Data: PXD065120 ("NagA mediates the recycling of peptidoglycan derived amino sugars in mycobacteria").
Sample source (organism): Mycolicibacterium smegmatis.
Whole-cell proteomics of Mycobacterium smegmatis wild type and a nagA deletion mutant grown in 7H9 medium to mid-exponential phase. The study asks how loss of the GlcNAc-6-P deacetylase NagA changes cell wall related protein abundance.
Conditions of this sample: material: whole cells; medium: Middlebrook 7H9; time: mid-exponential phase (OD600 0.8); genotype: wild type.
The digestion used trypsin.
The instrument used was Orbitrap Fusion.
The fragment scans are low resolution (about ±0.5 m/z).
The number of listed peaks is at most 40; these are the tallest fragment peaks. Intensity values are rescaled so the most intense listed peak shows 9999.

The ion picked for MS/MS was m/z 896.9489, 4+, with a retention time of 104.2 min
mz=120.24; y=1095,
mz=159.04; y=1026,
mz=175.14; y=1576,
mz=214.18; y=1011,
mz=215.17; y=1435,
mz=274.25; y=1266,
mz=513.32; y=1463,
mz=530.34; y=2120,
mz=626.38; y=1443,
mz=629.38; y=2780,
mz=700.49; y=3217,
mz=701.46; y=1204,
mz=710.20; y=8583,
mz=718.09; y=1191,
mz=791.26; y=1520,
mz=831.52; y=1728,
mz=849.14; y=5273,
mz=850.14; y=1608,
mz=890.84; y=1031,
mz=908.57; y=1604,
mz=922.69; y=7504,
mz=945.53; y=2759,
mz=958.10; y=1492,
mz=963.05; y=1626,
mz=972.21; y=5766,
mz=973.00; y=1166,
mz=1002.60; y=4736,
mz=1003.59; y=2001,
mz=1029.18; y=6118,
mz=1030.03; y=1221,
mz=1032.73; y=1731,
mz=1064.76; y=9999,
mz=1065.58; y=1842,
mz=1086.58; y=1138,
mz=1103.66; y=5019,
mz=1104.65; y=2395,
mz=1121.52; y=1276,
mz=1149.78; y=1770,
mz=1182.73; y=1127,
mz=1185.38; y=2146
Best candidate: RGAEVLWEQLHDM[Oxidation]DFVNALGALTGNMAVQQVR [0.99]
Mods: oxidation on M13 | Molecular formula: C155H246N46O48S2 | Calculated monoisotopic mass: 3583.7664 Da | Share of listed intensity explained: 86% | Bonds covered: 22 of 31 | Protein match: Isocitrate lyase (icl, I7G4E1) | Location: 51-82 | Taxon: Mycolicibacterium smegmatis | Neutral mass: 3583.766 Da | Order taken from the database: R1-G2, A3-V5, W7-L10, H11-D12, M13-D14
Peaks accounted for:
ion	m/z
imm. F	120.24
imm. W	159.04
y(1)	175.14
b(2)	214.18
y(2)	274.25
b(5)	513.32
y(4)	530.34
b(6)	626.38
y(5)	629.38
y(6)	700.49
y(6) iso1	701.46
b(18)^3	710.20
b(12)^2	718.09
y(7)	831.52
b(14)^2	849.14
b(15)^2	922.69
y(8)	945.53
b(16)-H2O^2	963.05
b(16)^2	972.21
y(9)	1002.60
y(9) iso1	1003.59
b(17)^2	1029.18
b(18)^2	1064.76
y(10)-NH3	1086.58
y(10)	1103.66
y(10) iso1	1104.65
b(19)^2	1121.52
b(20)^2	1149.78
b(10)	1182.73
b(21)^2	1185.38